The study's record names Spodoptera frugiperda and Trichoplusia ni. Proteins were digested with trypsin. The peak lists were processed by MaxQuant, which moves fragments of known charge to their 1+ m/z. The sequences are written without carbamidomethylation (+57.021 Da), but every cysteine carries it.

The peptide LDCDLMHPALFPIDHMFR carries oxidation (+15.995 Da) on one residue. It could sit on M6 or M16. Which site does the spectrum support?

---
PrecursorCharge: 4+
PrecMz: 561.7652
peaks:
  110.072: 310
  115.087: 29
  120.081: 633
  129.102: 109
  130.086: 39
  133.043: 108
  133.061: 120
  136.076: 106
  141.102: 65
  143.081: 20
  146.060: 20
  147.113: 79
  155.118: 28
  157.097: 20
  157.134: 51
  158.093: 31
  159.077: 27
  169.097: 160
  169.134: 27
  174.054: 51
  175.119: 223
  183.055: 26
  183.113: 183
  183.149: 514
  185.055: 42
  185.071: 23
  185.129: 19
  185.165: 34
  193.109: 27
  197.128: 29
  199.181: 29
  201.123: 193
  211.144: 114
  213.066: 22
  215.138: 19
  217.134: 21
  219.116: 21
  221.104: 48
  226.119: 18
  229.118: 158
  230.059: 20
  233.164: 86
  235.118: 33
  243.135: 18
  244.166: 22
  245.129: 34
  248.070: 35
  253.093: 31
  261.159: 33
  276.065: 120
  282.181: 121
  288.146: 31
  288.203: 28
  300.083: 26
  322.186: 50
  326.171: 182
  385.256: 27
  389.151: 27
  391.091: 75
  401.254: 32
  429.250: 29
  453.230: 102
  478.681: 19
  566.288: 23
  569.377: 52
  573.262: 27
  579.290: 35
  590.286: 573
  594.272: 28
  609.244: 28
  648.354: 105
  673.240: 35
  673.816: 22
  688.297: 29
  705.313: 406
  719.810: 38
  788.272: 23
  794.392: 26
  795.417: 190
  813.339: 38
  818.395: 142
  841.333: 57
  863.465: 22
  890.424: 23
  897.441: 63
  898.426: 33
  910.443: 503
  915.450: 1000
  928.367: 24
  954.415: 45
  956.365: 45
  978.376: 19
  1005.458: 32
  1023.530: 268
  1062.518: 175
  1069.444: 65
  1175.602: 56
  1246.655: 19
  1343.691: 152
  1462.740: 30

The modified residue is M6: LDCDLM(+15.99)HPALFPIDHMFR. Looking at y4 at 590.286, y5 at 705.313 and y7 at 915.450, the match is with M6, not with M16.

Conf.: almost certain
Matched peaks: 110.072 (immonium H), 120.081 (immonium F), 133.043 (immonium C(cam)), 141.102 (internal-PA-CO), 157.134 (internal-AL-CO), 158.093 (y1-NH3), 169.097 (internal-PA), 175.119 (y1), 183.149 (internal-PI-CO), 185.129 (internal-AL), 201.123 (a2), 211.144 (internal-PI), 217.134 (internal-FP-CO), 229.118 (b2), 233.164 (internal-LF-CO), 235.118 (internal-HP), 245.129 (internal-FP), 248.070 (internal-DC-CO), 253.093 (internal-DH), 261.159 (internal-LF), 276.065 (internal-DC), 282.181 (internal-PAL), 322.186 (y2), 326.171 (internal-PID), 389.151 (b3), 391.091 (internal-DCD), 429.250 (internal-PALF), 453.230 (y3), 573.262 (y4-NH3), 590.286 (y4), 594.272 (internal-PIDHM), 705.313 (y5), 818.395 (y6), 897.441 (y7-H2O), 898.426 (y7-NH3), 915.450 (y7), 1062.518 (y8), 1069.444 (b9), 1175.602 (y9), 1343.691 (y11), 1462.740 (y12-H2O)